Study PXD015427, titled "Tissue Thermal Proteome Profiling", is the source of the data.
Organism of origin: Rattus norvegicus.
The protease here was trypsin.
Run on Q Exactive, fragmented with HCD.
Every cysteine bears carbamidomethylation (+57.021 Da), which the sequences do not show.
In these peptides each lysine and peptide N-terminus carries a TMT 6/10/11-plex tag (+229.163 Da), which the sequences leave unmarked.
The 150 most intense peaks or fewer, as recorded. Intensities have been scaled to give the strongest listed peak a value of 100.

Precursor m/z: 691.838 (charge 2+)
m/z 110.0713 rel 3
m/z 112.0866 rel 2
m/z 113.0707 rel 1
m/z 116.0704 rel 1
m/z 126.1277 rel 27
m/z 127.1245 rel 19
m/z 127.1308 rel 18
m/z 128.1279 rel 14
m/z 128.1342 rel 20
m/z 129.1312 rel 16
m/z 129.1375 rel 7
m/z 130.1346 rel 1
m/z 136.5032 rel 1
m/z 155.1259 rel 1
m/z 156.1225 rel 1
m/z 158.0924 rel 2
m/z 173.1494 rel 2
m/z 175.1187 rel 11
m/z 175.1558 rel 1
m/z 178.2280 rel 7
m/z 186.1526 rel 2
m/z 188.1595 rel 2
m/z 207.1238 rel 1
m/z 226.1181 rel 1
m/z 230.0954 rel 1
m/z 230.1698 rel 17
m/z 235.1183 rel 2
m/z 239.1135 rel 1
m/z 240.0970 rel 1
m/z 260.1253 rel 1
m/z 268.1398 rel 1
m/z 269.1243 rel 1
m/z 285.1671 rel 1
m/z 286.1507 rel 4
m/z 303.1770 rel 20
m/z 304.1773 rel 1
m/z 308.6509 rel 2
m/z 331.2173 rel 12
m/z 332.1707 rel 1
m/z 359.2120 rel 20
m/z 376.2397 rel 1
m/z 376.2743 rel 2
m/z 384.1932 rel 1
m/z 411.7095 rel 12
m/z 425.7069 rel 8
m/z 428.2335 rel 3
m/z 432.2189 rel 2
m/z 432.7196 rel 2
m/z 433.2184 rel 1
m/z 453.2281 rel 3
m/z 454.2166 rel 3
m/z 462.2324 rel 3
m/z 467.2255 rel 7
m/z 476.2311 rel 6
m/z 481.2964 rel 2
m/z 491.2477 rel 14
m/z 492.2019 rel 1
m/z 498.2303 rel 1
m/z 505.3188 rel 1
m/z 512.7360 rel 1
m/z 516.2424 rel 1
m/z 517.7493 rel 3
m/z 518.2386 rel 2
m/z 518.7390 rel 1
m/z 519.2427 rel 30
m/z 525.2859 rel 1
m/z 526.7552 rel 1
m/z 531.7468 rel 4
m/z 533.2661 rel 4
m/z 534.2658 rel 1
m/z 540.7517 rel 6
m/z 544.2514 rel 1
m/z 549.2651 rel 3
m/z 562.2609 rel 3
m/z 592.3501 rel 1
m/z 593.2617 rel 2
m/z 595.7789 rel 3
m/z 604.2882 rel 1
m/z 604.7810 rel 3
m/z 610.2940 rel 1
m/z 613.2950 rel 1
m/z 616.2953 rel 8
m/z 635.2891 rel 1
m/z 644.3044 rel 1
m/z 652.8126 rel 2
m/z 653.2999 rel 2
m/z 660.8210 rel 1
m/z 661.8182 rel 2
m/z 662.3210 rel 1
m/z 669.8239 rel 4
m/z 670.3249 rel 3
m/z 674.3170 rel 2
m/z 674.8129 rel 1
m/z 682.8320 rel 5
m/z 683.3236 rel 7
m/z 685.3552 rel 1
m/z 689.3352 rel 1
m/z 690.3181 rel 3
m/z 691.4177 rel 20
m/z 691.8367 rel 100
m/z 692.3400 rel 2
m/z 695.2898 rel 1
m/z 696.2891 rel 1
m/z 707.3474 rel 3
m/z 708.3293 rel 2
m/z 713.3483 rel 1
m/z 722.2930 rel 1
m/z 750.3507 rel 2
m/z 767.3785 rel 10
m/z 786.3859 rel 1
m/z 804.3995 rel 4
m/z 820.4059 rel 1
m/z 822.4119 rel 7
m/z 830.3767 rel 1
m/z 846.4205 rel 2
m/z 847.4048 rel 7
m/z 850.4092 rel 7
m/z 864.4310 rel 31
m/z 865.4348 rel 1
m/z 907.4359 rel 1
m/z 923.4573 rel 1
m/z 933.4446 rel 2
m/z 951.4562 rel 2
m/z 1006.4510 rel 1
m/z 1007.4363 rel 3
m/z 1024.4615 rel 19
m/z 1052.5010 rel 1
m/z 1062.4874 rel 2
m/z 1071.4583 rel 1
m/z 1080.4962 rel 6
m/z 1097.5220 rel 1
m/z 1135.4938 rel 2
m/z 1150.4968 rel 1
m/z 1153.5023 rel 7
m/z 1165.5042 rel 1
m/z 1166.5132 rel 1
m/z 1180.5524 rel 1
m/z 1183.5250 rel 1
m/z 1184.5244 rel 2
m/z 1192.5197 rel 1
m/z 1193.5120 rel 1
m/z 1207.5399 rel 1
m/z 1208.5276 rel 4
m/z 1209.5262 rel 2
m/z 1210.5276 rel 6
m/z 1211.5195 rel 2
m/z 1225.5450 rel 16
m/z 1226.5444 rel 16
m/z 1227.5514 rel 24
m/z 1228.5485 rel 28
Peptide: ECPPHTEQR (99%)
Calculated monoisotopic mass: 1381.6611 Da
Matched intensity: 69%
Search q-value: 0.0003
Protein: COP9 (Constitutive photomorphogenic) homolog, subunit 7b (Arabidopsis thaliana) (Predicted), isoform CRA_b (Cops7b, A6JWJ3)
Protein positions: 297-305
Species: Rattus norvegicus
Neutral mass: 1381.661 Da
Annotation:
ion	m/z
precursor++	691.84
y7	864.43
b2	519.24
reporter ion	126.13
b1	359.21
y2	303.18
reporter ion	128.13
y8	1024.46
reporter ion	127.12
reporter ion	127.13
tag ion	230.17
reporter ion	129.13
reporter ion	128.13
a2	491.25
a1	331.22
y1	175.12
y6	767.38
b3	616.30
b5++	425.71
b5	850.41
y7-NH3	847.40
a5	822.41
b6-H2O++	467.23
reporter ion	129.14
precursor-NH3++	683.32
b7	1080.50
b6++	476.23
b7++	540.75
precursor-H2O++	682.83
b7-H2O++	531.75
y4	533.27
y2-NH3	286.15
y8-NH3	1007.44
b8++	604.78
b8-H2O++	595.78
H immonium	110.07
int(PPHTE)	562.26
int(PPHTEQ)	690.32
b6	951.46
y6-NH3	750.35
int(PH)	235.12
y3	432.22
y7-H2O	846.42
y5-NH3	653.30
y1-NH3	158.09
b6-H2O	933.44
precursor++ iso1	692.34
b7-H2O	1062.49
R-NH3 immonium	112.09
int(HT)	239.11
y2-H2O	285.17
a6	923.46
y6++	384.19
b4	713.35
a7	1052.50
a4	685.36
reporter ion	130.13
y2 iso1	304.18
y8-H2O	1006.45
y8++	512.74
y4-NH3	516.24
int(PPH)	332.17
y7 iso1	865.43
y4 iso1	534.27
int(CPPH)	492.20
int(PPHT)	433.22
int(PH-CO)	207.12